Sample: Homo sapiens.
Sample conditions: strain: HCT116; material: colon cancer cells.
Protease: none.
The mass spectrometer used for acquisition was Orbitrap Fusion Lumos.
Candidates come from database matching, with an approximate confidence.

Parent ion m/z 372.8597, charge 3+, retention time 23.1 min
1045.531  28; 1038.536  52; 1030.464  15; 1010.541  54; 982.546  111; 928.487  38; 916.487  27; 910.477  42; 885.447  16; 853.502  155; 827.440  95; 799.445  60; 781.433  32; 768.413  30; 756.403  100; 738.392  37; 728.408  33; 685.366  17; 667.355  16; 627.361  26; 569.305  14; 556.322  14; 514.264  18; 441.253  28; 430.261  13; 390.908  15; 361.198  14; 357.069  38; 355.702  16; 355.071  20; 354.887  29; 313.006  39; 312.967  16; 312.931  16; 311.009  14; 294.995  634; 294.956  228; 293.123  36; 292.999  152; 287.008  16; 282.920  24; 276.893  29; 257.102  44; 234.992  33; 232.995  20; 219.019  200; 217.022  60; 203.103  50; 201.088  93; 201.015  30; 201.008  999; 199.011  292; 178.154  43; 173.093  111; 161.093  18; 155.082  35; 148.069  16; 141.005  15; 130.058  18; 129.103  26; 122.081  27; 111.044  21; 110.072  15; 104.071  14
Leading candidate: AEAERKAAEAA
Posterior probability: 0.90
Error: +0.2 ppm
Backbone bonds with an ion: 7 of 10
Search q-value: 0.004
Species: Homo sapiens
Neutral mass: 1115.557 Da
Peaks accounted for: 161.093 y2+, 173.093 a2+, 201.088 b2+, 514.264 b10++, 667.355 b6-H2O+, 685.366 b6+, 728.408 a7+, 738.392 b7-H2O+, 756.403 b7+, 799.445 a8+, 827.440 b8+, 916.487 y9+, 1045.531 y10+